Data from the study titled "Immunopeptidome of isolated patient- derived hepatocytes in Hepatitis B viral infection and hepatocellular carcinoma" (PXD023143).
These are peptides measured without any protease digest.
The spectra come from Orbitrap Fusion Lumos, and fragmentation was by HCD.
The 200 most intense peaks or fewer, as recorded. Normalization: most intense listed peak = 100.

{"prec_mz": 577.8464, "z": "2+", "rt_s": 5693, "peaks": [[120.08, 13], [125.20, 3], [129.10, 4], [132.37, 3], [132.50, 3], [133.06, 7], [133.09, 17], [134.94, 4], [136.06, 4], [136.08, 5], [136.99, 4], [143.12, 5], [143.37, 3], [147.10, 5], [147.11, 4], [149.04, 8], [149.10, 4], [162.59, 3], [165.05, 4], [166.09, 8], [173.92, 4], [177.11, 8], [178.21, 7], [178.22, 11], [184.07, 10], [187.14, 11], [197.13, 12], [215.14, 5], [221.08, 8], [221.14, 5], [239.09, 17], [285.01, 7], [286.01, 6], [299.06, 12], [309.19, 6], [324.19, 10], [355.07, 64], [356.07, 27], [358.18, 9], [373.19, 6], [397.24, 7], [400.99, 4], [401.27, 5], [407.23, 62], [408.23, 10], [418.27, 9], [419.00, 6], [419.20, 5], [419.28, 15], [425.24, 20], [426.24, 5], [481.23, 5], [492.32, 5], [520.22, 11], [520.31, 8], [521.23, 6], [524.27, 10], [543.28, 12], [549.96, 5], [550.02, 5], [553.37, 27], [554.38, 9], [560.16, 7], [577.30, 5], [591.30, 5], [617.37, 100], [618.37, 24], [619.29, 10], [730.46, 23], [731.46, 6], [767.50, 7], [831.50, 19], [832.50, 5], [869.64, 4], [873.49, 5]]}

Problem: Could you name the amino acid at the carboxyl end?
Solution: Lysine, K.

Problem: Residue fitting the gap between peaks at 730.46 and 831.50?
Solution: It works out to 101.04, which fits threonine (T) (residue mass 101.05).

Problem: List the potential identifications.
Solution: (pyro)-QVLTLPLM(ox)LK
Confidence in the match: 0.99
Close rivals: none found

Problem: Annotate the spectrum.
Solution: 129.10 y1-H2O, 147.11 y1, 309.19 y5++, 324.19 b3, 358.18 internal PLM(ox), 397.24 a4, 407.23 y3, 408.23 y3 isotope, 425.24 b4, 426.24 b4 isotope, 520.31 y4, 553.37 y5-CH4SO, 554.38 y5-CH4SO isotope, 617.37 y5, 618.37 y5 isotope, 730.46 y6, 731.46 y6 isotope, 831.50 y7, 832.50 y7 isotope